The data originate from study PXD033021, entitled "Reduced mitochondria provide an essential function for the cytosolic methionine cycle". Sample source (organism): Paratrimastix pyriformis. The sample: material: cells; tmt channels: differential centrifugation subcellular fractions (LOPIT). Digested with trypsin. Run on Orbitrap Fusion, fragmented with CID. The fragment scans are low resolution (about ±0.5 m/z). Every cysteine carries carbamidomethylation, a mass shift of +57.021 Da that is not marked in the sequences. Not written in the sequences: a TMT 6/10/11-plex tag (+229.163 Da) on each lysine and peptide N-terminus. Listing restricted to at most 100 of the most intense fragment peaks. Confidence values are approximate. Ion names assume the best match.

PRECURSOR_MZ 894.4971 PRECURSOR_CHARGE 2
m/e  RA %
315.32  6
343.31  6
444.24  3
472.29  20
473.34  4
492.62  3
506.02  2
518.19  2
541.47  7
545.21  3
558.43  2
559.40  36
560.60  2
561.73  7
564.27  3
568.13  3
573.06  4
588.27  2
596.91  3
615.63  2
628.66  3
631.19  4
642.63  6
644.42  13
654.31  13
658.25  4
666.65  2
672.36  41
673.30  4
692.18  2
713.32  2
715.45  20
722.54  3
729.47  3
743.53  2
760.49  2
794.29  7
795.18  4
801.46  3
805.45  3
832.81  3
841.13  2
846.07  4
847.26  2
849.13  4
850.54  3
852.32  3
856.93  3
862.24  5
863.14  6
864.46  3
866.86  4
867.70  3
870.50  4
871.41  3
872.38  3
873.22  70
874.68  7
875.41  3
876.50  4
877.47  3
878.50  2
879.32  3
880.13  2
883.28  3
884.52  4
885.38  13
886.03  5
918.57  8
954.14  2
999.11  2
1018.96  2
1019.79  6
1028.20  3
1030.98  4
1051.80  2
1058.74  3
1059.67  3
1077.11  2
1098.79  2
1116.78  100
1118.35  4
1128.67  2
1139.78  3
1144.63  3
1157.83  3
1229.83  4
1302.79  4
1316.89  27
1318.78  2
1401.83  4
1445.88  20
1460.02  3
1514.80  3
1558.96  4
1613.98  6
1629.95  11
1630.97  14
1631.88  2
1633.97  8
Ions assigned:
ion	m/z
y6	644.42
y9	918.57
y11	1116.78
y12	1229.83
y13	1316.89
y14	1445.88
b1	343.31
b2	472.29
b3	559.40
b4	672.36
b6	870.50
b9	1144.63
b11	1302.79
b12	1401.83
b13	1514.80
b14	1613.98
b3-H2O	541.47
b4-H2O	654.31
a1	315.32
p-H2O^2	885.38
b2 13C	473.34
b4 13C	673.30
b6 13C	871.41
Rank 1: LESLPTGGCSAVLVR
Conf.: 99%
Modified residues: only the fixed ones | Formula: C74[13C]4H135N20[15N]O24S | Error: -1.0 ppm | Bond coverage: 10 of 14 | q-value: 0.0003 | Organism: Paratrimastix pyriformis